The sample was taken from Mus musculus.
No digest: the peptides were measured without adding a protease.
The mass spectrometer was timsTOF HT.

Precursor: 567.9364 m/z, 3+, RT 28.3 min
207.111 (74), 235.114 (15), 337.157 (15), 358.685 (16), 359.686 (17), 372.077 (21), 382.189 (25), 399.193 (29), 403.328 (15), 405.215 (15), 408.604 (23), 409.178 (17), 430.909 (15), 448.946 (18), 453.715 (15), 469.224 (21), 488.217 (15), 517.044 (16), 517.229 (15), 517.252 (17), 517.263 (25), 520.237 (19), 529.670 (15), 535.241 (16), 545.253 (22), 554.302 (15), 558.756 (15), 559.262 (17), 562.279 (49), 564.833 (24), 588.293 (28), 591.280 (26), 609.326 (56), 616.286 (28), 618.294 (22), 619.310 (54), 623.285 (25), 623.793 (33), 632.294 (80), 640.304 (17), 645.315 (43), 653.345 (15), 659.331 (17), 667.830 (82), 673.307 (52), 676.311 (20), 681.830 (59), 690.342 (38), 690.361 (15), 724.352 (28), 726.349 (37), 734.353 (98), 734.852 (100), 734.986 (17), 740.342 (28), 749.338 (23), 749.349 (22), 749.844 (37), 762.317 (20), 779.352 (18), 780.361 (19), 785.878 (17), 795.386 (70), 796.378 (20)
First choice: SFPHFYQADEKFVS
Estimated probability: 99%
Could also be: none
Formula: C81H108N18O23; Theoretical neutral mass: 1700.7835 Da; Precursor error: +2.3 ppm; Share of listed intensity explained: 42%; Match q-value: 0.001; Species: Mus musculus; Observed mass: 1700.787 Da
Ion assignments:
- y5, 609.326
- y6, 724.352
- y7, 795.386
- y12++, 734.353
- b4, 469.224
- b4++, 235.114
- b5, 616.286
- b6, 779.352
- b12++, 749.338
- y8-NH3++, 453.715
- y9-NH3++, 535.241
- b12-H2O++, 740.342
- a2, 207.111
- a5, 588.293
- int(FPH), 382.189
- int(EKF), 405.215
- int(DEKF), 520.237
- int(PHFY), 545.253
- int(PHFYQ), 673.307
- y12++ isotope, 734.852
- b12++ isotope, 749.844